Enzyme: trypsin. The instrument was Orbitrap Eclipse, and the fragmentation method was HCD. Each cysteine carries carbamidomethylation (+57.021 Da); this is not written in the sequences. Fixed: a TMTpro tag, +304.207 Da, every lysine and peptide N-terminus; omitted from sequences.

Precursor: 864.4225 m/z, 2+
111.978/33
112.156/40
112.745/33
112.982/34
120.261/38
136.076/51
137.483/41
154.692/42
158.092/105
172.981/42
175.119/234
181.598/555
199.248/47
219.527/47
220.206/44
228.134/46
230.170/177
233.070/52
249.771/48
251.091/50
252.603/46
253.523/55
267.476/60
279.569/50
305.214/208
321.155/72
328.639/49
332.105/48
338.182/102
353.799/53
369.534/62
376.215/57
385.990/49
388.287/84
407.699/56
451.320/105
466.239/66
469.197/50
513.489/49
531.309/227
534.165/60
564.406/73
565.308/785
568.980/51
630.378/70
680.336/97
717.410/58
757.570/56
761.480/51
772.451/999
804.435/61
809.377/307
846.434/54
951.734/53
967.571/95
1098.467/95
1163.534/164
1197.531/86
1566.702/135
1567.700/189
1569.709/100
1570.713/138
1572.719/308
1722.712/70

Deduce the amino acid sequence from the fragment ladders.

The precursor ion at m/z 864.4225 carries charge 2+, so its neutral mass is 1726.830 Da.

y ladder (C-terminus first), start = water + proton (19.018):
y1 175.119: +156.101 = R
y2 338.182: +163.063 = Y
y3 466.239: +128.057 = Q
y4 565.308: +99.069 = V
y5 680.336: +115.028 = D
y6 809.377: +129.041 = E
y? 1098.467: +289.090 = a gap, perhaps C(+57.02) + E
y? 1197.531: +99.064 = V
Going from the last y ion to the whole peptide (MH+): 530.31 = a gap, perhaps E + P, after taking off the terminal +304.21

From the N-terminus, the b series, with one proton (1.007) as its origin:
b2 531.309: +530.302 = a gap, perhaps E + P, after taking off the terminal +304.21
b3 630.378: +99.069 = V
b4 717.410: +87.032 = S
b5 804.435: +87.025 = S
b? 1163.534: +359.099 = unidentified residues

From b 804.435, y 809.377 and the neutral mass: 115.03 = D

These singly charged ions give only part of the sequence: <530.302>VSSDEDVQYR.

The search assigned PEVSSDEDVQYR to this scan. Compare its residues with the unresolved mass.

(+304.21)-PE accounts for the 530.302 gap (calc. 530.303).
The peptide's calculated mass is 1726.833 Da.

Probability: 99%
Peak labels: 136.08 -> imm. Y | 158.09 -> y1-NH3 | 175.12 -> y1 | 305.21 -> tag ion | 321.16 -> y2-NH3 | 332.11 -> internal SDE | 338.18 -> y2 | 466.24 -> y3 | 531.31 -> b2 | 565.31 -> y4 | 630.38 -> b3 | 680.34 -> y5 | 717.41 -> b4 | 804.44 -> b5 | 809.38 -> y6 | 1098.47 -> y9 | 1163.53 -> b8 | 1197.53 -> y10